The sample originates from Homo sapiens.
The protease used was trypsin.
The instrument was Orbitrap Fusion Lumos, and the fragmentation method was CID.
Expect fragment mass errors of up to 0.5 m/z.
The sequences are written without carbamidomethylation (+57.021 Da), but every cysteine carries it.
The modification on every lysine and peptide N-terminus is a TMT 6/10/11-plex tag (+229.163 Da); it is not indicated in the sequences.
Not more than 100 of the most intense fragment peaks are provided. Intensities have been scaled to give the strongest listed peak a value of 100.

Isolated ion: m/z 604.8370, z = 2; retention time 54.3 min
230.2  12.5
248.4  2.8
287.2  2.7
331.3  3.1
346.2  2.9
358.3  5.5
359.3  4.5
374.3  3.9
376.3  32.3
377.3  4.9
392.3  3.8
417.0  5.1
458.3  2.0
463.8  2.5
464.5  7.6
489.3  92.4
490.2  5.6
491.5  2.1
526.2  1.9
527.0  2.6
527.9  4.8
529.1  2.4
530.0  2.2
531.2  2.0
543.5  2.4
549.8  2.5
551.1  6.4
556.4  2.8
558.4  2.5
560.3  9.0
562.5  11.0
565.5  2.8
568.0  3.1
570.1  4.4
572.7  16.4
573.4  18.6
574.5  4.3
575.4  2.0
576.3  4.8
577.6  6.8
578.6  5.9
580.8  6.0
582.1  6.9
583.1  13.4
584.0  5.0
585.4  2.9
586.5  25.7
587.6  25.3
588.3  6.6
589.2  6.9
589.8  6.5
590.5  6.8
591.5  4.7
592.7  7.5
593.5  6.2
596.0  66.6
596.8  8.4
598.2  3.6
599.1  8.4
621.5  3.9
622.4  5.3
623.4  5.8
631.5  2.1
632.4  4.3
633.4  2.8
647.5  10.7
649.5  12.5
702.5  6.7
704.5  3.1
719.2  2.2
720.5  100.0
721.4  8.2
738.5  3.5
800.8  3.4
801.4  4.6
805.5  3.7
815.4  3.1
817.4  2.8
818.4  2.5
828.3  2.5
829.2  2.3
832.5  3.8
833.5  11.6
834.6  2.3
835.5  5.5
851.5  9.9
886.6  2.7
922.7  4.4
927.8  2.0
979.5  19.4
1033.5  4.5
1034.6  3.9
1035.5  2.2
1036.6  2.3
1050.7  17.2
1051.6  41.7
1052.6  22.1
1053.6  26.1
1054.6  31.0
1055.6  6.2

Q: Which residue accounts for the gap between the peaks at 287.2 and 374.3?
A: Spacing 87.1 -> serine (S), residue mass 87.0.

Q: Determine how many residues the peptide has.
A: Residues: 7.

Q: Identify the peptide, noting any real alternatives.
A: GSDASWK, confident

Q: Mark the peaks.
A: b1 287.2, a2 346.2, y1-H2O 358.3, b2 374.3, y1 376.3, y1 isotope 377.3, b3 489.3, b3 isotope 490.2, b4 560.3, y2 562.5, precursor-H2O^2+ 596.0, y3-NH3 632.4, b5 647.5, y3 649.5, y4-H2O 702.5, y4 720.5, y4 isotope 721.4, b6-H2O 815.4, b6 833.5, b6 isotope 834.6, y5 835.5

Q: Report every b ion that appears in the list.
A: b1, b2, b3, b4, b5 and b6.

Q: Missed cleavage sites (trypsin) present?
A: No, none.

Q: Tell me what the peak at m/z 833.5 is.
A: m/z 833.5 is assigned as b6, that is, the first 6 residues (GSDASW), charge 1+.